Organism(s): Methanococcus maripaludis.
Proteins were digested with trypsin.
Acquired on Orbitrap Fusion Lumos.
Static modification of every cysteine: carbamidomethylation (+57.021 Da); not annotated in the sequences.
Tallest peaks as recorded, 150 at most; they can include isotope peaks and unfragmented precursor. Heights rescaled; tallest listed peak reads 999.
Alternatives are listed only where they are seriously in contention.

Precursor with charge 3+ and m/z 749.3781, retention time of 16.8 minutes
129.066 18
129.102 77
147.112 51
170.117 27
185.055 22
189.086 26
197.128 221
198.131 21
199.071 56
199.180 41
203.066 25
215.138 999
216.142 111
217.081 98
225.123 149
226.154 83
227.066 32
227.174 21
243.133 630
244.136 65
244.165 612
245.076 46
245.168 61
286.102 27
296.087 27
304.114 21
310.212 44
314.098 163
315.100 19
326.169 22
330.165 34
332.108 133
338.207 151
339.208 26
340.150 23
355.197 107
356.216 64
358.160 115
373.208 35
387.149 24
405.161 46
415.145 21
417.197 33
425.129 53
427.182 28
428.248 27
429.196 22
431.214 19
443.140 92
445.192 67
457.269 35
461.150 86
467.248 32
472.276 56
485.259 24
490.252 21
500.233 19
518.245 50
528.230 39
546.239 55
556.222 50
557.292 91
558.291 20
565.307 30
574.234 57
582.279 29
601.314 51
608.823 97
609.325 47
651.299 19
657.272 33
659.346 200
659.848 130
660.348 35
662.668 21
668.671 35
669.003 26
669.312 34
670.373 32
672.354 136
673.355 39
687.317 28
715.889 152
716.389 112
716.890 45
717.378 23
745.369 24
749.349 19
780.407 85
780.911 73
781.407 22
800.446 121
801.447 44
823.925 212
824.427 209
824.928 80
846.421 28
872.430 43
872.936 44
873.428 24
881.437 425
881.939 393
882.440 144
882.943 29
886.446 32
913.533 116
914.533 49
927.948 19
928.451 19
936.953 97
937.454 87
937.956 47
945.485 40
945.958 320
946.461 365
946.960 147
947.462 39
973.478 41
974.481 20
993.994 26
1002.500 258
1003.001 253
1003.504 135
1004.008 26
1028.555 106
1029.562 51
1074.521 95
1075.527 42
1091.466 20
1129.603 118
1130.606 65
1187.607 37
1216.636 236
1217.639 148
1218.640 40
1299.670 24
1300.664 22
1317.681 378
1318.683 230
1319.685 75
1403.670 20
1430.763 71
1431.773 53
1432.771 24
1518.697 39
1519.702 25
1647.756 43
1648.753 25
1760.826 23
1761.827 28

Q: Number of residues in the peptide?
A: Number of residues: 20.

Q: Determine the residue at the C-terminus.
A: K = lysine.

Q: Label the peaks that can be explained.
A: 215.138 a2, 243.133 b2, 244.165 y2, 881.437 y16++, 881.939 y16++ 13C, 1317.681 y12, 946.461 y17++ 13C, 945.958 y17++, 1002.500 y18++, 1003.001 y18++ 13C, 1216.636 y11, 1318.683 y12 13C, 823.925 y15++, 824.427 y15++ 13C, 659.346 y12++, 314.098 int(EDS-H2O), 715.889 y13++, 338.207 b3-H2O, 225.123 b2-H2O, 1217.639 y11 13C, 946.960 y17++ 13C2, 882.440 y16++ 13C2, 672.354 y6, 1003.504 y18++ 13C2, 332.108 int(EDS), 659.848 y12++ 13C, 800.446 y7, 1129.603 y10, 913.533 y8, 358.160 int(LED), 716.389 y13++ 13C, 216.142 a2 13C, 355.197 y3-H2O, 1028.555 y9, 217.081 int(SE), 608.823 y11++, 936.953 y17-H2O++, 937.454 y17-H2O++ 13C, 461.150 int(EDSE), 780.407 y14++, 226.154 y2-H2O, 824.928 y15++ 13C2, 129.102 y1-H2O, 1319.685 y12 13C2, 780.911 y14++ 13C, 1430.763 y13, 445.192 int(LEDS), 244.136 b2 13C, 1130.606 y10 13C, 356.216 b3, 245.168 y2 13C, 472.276 y4, 199.071 int(SE-H2O), 1431.773 y13 13C, 601.314 y5, 147.112 y1, 1029.562 y9 13C, 914.533 y8 13C, 937.956 y17-H2O++ 13C2, 609.325 y11++ 13C, 245.076 int(ED), 405.161 int(TSTD), 716.890 y13++ 13C2, 872.936 y16-H2O++ 13C, 801.447 y7 13C, 872.430 y16-H2O++, 199.180 int(LL-CO), 1218.640 y11 13C2, 947.462 y17++ 13C3, 673.355 y6 13C, 373.208 y3, 457.269 y8++, 668.671 y18+++, 660.348 y12++ 13C2, 330.165 int(SEI), 669.312 b6-H2O, 417.197 int(STDI), 467.248 b4-H2O, 227.066 int(ED-H2O), 565.307 y10++, 582.279 b5-H2O, 882.943 y16++ 13C3, 687.317 b6, 286.102 int(STD-H2O), 428.248 int(DIKA), 1004.008 y18++ 13C3, 669.003 y18+++ 13C, 339.208 b3-H2O 13C, 993.994 y18-NH3++, 189.086 int(TS), 203.066 int(DS), 1299.670 y12-H2O, 1432.771 y13 13C2, 485.259 b4, 340.150 int(LED-H2O), 1300.664 y12-H2O 13C, 326.169 int(VEP), 781.407 y14++ 13C2, 185.055 int(DS-H2O), 429.196 int(AEVE), 227.174 int(LL), 304.114 int(STD), 315.100 int(EDS-H2O) 13C, 431.214 int(SEIT)

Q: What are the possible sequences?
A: ELLEDSEITSTDIKAEVEPK - near certain, 99%